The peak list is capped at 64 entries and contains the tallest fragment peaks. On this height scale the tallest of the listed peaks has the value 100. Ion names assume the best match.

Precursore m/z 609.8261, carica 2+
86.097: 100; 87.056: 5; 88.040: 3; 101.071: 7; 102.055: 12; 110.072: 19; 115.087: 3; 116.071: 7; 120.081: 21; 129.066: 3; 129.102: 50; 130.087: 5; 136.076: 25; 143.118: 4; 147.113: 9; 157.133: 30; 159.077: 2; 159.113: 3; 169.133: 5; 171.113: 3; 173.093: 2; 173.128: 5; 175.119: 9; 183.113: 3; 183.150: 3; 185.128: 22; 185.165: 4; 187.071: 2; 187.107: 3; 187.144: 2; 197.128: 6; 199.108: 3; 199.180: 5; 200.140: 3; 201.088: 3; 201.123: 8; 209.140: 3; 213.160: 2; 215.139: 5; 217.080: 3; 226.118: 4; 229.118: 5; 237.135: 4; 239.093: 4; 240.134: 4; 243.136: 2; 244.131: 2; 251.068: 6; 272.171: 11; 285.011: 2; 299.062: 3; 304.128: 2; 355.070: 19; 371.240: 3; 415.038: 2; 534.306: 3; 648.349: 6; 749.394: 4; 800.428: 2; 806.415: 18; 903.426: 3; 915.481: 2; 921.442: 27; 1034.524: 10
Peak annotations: 175.119 is y1+ +R, 272.171 is y2+ +P, 371.240 is y3+ +V, 534.306 is y4+ +Y, 648.349 is y5+ +N, 749.394 is y6+ +T, 806.415 is y7+ +G, 921.442 is y8+ +D, 1034.524 is y9+ +I, 185.128 is b2+ +AL, 903.426 is y8-H2O+, 157.133 is a2+, 159.077 is internal GT, 169.133 is internal VP-CO, 197.128 is internal VP, 201.123 is internal ID-CO, 229.118 is internal ID, 86.097 is Imm-L/I, 87.056 is Imm-N, 88.040 is Imm-D, 136.076 is Imm-Y
Best candidate: ALIDGTNYVPR (confidence 0.99)
Theoretical neutral mass: 1217.6404 Da
Share of listed intensity explained: 54%
Backbone bonds with an ion: 9 of 10
Source protein: Uncharacterized protein (pdam_00011689, A0A3M6URF6)
Observed mass: 1217.638 Da
Stretches of unproven order: A1-L2

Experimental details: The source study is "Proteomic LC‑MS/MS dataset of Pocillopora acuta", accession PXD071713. Sampled organism(s): Pocillopora acuta. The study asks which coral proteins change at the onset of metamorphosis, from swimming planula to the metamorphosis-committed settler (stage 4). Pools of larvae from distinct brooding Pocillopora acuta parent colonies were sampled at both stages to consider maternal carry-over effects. Recorded for this sample: material: whole larvae (pool of 10); time: planula larva. Digest: trypsin. These are HCD spectra acquired on Q Exactive HF.